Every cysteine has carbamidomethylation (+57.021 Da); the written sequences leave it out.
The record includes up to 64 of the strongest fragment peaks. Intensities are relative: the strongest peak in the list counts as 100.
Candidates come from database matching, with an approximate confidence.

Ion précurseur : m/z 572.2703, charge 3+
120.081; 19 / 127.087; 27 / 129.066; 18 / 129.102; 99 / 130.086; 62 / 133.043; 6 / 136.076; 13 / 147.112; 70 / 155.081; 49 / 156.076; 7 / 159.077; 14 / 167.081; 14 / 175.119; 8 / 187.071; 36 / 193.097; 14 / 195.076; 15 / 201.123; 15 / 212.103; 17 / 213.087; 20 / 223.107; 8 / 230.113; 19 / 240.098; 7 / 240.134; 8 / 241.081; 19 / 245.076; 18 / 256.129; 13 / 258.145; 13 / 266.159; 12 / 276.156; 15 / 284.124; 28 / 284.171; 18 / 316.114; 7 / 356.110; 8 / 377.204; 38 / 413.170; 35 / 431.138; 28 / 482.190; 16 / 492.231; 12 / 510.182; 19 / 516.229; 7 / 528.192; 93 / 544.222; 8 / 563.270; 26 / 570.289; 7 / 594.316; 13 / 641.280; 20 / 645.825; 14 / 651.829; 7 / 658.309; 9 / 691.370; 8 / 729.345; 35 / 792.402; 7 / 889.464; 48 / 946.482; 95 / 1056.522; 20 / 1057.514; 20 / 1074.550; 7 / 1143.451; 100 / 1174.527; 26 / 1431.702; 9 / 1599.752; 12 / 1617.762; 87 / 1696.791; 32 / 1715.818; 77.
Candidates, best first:
1. PGEEDIQGPTKADTEK | 0.90
Monoisotopic mass: 1713.8057 Da
Cleavages seen: 15 of 15
Protein's organism: Homo sapiens
Cleavage: one end was not made by the enzyme
Order taken from the database: none
Explained peaks: {"129.102": "y1-H2O+", "946.482": "y9+", "528.192": "b5+", "1617.762": "y15+", "147.112": "y1+", "130.086": "y1-NH3+", "155.081": "b2+", "889.464": "y8+", "377.204": "y3+", "187.071": "int(GE)", "413.170": "b4+", "431.138": "int(GEED)", "284.124": "b3+", "127.087": "a2+", "563.270": "y5+", "1057.514": "y10-NH3+", "641.280": "b6+", "1056.522": "y10-H2O+", "510.182": "b5-H2O+", "245.076": "int(ED)", "276.156": "y2+", "159.077": "int(GE-CO)", "258.145": "y2-H2O+", "256.129": "a3+", "594.316": "y11++", "492.231": "y4+", "1599.752": "y15-H2O+", "1431.702": "y13+", "691.370": "y6+", "1074.550": "y10+", "651.829": "y12++", "316.114": "int(GEE)", "792.402": "y7+"}

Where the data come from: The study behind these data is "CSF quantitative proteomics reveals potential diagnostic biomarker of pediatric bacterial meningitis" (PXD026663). This one is from Homo sapiens. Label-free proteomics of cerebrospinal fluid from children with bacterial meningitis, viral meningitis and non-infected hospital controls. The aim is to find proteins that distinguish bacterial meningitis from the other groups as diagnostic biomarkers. Sample details: material: cerebrospinal fluid. The proteins were cleaved with trypsin. Instrument for these spectra: Q Exactive. Multiply charged fragments may be listed at their singly charged m/z, since the data were charge-deconvoluted.